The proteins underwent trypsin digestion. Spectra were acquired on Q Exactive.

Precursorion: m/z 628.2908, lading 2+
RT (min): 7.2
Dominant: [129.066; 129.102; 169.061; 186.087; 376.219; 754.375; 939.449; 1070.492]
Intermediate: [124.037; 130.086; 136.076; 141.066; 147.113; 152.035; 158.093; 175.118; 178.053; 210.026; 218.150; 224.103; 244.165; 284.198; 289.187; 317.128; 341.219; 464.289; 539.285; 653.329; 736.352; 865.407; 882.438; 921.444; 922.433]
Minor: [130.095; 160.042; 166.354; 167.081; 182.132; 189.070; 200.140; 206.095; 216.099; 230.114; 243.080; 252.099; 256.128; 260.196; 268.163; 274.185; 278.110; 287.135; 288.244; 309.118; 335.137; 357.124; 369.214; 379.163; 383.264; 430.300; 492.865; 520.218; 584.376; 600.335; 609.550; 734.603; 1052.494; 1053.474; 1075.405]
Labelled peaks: no assignments
Best hit: unidentified